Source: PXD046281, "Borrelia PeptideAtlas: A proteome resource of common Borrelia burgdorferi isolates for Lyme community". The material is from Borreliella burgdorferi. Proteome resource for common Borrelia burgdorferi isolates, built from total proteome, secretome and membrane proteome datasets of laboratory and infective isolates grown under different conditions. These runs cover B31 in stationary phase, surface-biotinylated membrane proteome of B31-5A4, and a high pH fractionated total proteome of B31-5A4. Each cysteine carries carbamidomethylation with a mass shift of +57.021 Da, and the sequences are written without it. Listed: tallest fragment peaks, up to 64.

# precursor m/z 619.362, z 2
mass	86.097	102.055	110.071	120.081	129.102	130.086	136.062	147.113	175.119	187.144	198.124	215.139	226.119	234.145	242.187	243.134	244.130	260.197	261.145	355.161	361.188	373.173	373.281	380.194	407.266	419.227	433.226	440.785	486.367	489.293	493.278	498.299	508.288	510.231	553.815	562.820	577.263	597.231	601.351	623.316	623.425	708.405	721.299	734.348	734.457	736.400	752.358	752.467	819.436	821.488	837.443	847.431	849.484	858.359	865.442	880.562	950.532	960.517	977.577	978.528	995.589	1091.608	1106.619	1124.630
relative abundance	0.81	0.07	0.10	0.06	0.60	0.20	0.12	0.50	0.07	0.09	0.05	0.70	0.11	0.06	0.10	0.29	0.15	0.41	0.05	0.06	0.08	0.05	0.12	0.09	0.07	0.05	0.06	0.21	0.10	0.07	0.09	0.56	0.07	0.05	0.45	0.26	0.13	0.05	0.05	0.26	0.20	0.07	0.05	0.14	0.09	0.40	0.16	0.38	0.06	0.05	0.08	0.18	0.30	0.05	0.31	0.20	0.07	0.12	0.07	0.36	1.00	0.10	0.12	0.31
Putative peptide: IEN[+0.9840]KEHLILK - 99%
Mods: deamidation on N3
Observed mass: 1236.709 Da
Residues the ladder does not order: none
Marked peaks: {"86.10": "immonium L/I", "102.06": "immonium E", "110.07": "immonium H", "129.10": "y1-H2O", "130.09": "y1-NH3", "147.11": "y1", "215.14": "a2", "242.19": "y2-H2O", "243.13": "b2", "244.13": "int N[+0.9840]K", "260.20": "y2", "355.16": "int EN[+0.9840]K-H2O", "373.17": "int EN[+0.9840]K", "373.28": "y3", "380.19": "int EHL", "433.23": "b7++", "440.79": "y7++", "486.37": "y4", "489.29": "y8-H2O++", "493.28": "int EHLI", "498.30": "y8++", "508.29": "int KEHL", "510.23": "int N[+0.9840]KEH", "553.82": "y9-H2O++", "562.82": "y9++", "623.43": "y5", "734.35": "b6-H2O", "734.46": "y6-H2O", "752.36": "b6", "752.47": "y6", "837.44": "a7", "847.43": "b7-H2O", "865.44": "b7", "880.56": "y7", "950.53": "a8", "960.52": "b8-H2O", "977.58": "y8-H2O", "978.53": "b8", "995.59": "y8", "1091.61": "b9", "1106.62": "y9-H2O", "1124.63": "y9"}